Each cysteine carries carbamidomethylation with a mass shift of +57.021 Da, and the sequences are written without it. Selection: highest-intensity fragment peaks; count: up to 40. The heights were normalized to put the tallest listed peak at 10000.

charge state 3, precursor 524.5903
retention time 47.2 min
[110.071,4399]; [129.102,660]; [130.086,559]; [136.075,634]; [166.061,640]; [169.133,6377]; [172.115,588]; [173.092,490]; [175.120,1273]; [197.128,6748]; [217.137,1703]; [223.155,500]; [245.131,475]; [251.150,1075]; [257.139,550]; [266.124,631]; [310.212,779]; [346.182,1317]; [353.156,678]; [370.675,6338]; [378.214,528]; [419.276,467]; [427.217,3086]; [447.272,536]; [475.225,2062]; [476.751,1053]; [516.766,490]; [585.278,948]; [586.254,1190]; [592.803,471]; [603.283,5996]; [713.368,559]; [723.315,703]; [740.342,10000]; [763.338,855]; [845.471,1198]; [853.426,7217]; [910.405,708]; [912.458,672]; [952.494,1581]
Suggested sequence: MLATDGAAQQAHTTR (0.90)
Mods: none | Calculated monoisotopic mass: 1570.7522 Da | Precursor error: -2.0 ppm | Backbone bonds with an ion: 4 of 14 | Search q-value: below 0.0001 | Protein's organism: Mus musculus | Order taken from the database: M1-L2, A3-A7, A8-Q9, Q10-T14
Peaks accounted for:
[110.071,4399] H immonium; [129.102,660] none; [130.086,559] none; [136.075,634] none; [166.061,640] none; [169.133,6377] none; [172.115,588] none; [173.092,490] none; [175.120,1273] y1; [197.128,6748] none; [217.137,1703] a2; [223.155,500] none; [245.131,475] b2; [251.150,1075] none; [257.139,550] none; [266.124,631] none; [310.212,779] none; [346.182,1317] none; [353.156,678] none; [370.675,6338] none; [378.214,528] none; [419.276,467] none; [427.217,3086] none; [447.272,536] none; [475.225,2062] none; [476.751,1053] none; [516.766,490] none; [585.278,948] none; [586.254,1190] none; [592.803,471] none; [603.283,5996] none; [713.368,559] y6; [723.315,703] none; [740.342,10000] none; [763.338,855] none; [845.471,1198] none; [853.426,7217] none; [910.405,708] none; [912.458,672] y8; [952.494,1581] none

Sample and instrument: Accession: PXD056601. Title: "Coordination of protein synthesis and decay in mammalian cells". The biological source of the sample is Mus musculus. The proteins were cleaved with trypsin. The spectra come from Orbitrap Exploris 480, and fragmentation was by HCD.